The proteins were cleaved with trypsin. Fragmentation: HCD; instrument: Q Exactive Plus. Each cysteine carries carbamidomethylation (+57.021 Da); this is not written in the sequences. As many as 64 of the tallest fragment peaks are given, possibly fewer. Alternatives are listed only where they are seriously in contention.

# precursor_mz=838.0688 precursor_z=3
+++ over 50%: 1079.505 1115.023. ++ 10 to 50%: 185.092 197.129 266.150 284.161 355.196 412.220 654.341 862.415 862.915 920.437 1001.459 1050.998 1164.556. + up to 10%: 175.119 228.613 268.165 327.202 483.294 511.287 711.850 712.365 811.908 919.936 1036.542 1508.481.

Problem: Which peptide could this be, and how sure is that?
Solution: SPVAGVYDTAEDRDSAYEILQGR
Conf.: 99%

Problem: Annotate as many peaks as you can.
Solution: y1 at 175.12 | b2 at 185.09 | int PV at 197.13 | b3-H2O at 266.15 | int PVA at 268.17 | b3 at 284.16 | a4 at 327.20 | b4 at 355.20 | b5 at 412.22 | a6 at 483.29 | b6 at 511.29 | y11++ at 654.34 | y12++ at 711.85 | y15++ at 862.42 | y15++ iso1 at 862.92 | y16++ at 919.94 | y16++ iso1 at 920.44 | y17++ at 1001.46 | y9 at 1036.54 | y18++ at 1051.00 | y19++ at 1079.51 | y20++ at 1115.02 | y21++ at 1164.56

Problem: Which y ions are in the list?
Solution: y1, y9, y11, y12, y15, y16, y17, y18, y19, y20 and y21.